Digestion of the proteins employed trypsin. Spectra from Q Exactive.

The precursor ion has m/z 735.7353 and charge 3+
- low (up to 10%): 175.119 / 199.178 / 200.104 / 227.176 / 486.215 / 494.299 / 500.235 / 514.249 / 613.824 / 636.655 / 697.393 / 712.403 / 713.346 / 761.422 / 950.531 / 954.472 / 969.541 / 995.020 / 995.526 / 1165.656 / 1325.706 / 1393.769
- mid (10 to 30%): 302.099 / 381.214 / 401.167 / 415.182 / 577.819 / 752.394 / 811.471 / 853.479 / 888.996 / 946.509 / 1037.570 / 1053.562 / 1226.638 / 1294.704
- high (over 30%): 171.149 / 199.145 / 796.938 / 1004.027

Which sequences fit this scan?
VVDDAIAQVEKSGEAAKIYAK (prob. 0.99)

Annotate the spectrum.
- 171.149: a2+
- 199.145: b2+
- 200.104: int AQ
- 302.099: int DDA
- 381.214: y3+
- 401.167: int VDDA
- 415.182: int DDAI
- 494.299: y4+
- 500.235: b5+
- 697.393: y13++
- 761.422: y14++
- 796.938: y15++
- 853.479: y16++
- 888.996: y17++
- 946.509: y18++
- 950.531: y9+
- 995.020: y19-H2O++
- 995.526: y19-H2O++ M+1
- 1004.027: y19++
- 1037.570: y10+
- 1053.562: y20++
- 1165.656: y11+
- 1294.704: y12+
- 1393.769: y13+

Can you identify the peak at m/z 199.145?
The peak at m/z 199.145 is the ion b2+, which here means the first 2 residues (VV), charge 1+.

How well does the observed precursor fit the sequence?
Theoretical m/z = 735.7302, thus error = +6.9 ppm.